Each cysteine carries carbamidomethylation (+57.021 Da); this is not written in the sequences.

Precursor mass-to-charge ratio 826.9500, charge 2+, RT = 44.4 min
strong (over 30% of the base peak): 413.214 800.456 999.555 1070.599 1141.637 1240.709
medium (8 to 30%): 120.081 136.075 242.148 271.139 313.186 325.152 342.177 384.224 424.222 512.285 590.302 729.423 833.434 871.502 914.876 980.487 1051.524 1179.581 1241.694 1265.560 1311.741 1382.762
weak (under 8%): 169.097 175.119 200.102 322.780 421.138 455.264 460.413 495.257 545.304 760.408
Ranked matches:
1. AAQAAVAAQAAALEQLR [very likely, 90%]
Theoretical neutral mass: 1651.9006 Da
Precursor mass error: -9.1 ppm
Intensity explained: 70%
Cleavages seen: 11 of 16
Source protein: AT-rich interactive domain-containing protein 3A (ARID3A, Q99856)
Residues: 434-450
Explained peaks: y11 1141.637; y10 1070.599; b5 413.214; y7 800.456; y12 1240.709; y9 999.555; b4 342.177; b3 271.139; y8 871.502; y13 1311.741; y6 729.423; b4-17 325.152; b6 512.285; int QL 242.148; int AAVA 313.186; y14 1382.762; y4 545.304; b6-17 495.257; int AQ 200.102; y1 175.119

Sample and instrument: Sample from Homo sapiens. Fragmented by HCD.